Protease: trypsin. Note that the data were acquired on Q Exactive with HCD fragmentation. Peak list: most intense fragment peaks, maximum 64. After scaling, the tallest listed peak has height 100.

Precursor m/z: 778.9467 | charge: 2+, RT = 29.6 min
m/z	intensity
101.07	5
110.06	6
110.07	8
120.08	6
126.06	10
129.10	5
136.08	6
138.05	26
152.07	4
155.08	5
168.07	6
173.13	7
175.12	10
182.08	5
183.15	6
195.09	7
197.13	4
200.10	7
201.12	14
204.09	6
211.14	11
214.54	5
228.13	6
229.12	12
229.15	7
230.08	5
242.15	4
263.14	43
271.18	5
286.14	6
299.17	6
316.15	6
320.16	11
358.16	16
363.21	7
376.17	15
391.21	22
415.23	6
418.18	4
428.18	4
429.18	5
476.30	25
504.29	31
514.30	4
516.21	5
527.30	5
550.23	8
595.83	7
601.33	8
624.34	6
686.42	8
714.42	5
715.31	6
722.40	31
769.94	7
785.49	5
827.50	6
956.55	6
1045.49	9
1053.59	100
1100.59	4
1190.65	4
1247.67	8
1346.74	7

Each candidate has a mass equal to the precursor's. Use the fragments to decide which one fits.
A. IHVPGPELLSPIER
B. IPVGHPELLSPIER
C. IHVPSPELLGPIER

Answer: B

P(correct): 99%
Peak labels: 175.12 -> y1 | 514.30 -> y4 | 601.33 -> y5 | 714.42 -> y6 | 827.50 -> y7 | 1053.59 -> y9 | 527.30 -> y9 2+ | 1190.65 -> y10 | 595.83 -> y10 2+ | 1247.67 -> y11 | 624.34 -> y11 2+ | 1346.74 -> y12 | 722.40 -> y13 2+ | 211.14 -> b2 | 504.29 -> b5 | 183.15 -> a2 | 476.30 -> a5 | 769.94 -> p-H2O 2+ | 173.13 -> LS-CO internal | 195.09 -> GH internal | 197.13 -> PV internal | 201.12 -> LS internal | 391.21 -> PVGH internal | 110.07 -> immonium H